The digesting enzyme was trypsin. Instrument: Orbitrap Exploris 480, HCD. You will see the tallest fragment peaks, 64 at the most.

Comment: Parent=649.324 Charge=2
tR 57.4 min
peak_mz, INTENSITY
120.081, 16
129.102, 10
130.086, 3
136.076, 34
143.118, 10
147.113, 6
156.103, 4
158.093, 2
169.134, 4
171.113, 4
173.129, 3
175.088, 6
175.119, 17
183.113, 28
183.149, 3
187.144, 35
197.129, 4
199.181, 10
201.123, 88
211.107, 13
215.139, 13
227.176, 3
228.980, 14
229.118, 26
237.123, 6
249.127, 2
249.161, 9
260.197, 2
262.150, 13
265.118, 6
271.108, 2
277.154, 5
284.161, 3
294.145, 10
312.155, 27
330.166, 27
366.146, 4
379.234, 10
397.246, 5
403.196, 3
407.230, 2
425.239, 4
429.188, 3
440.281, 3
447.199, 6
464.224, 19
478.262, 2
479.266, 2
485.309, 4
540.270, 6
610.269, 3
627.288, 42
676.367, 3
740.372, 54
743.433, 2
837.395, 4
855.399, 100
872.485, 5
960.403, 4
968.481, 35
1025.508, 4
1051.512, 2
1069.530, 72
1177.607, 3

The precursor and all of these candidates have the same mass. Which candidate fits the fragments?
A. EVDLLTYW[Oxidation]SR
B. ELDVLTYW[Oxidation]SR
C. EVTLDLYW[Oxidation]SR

EVTLDLYW[Oxidation]SR, choice C. The b and y ions that match come to 6 for A, 4 for B and 10 for C.

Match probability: 90%
Fragment ions:
136.076 → imm Y
158.093 → y1-NH3
175.119 → y1
187.144 → internal TL-CO
197.129 → internal TL-H2O
201.123 → a2
211.107 → b2-H2O
215.139 → internal TL
229.118 → b2
249.161 → internal LY-CO
262.150 → y2
277.154 → internal LY
312.155 → b3-H2O
330.166 → b3
366.146 → internal YW[Oxidation]
425.239 → b4-H2O
447.199 → y3-NH3
464.224 → y3
540.270 → b5-H2O
627.288 → y4
740.372 → y5
837.395 → y6-H2O
855.399 → y6
968.481 → y7
1051.512 → y8-H2O
1069.530 → y8